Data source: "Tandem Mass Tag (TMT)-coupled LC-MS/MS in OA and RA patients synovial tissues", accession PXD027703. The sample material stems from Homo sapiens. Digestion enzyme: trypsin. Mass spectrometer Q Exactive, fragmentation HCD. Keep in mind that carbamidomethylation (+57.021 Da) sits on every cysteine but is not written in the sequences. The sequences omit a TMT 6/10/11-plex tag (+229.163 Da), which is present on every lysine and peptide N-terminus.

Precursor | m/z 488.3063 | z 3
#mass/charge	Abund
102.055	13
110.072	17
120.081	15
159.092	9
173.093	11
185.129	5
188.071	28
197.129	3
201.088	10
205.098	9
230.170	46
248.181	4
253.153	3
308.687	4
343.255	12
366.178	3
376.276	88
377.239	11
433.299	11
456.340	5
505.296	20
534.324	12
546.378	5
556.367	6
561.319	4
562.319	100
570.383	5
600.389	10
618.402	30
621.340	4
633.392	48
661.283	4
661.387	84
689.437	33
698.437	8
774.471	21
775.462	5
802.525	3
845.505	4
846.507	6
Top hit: FQGVIAELK
Confidence: firm
Calculated monoisotopic mass: 1461.8961 Da; Error: +0.7 ppm; Measured neutral mass: 1461.897 Da
Peak labels: {"102.055": "imm. E", "120.081": "imm. F", "173.093": "internal-AE-CO", "185.129": "internal-IA", "201.088": "internal-AE", "230.170": "tag ion", "376.276": "y1", "377.239": "b1", "505.296": "b2", "534.324": "a3", "562.319": "b3", "600.389": "y3-H2O", "618.402": "y3", "633.392": "a4", "661.387": "b4", "689.437": "y4", "774.471": "b5", "802.525": "y5", "845.505": "b6"}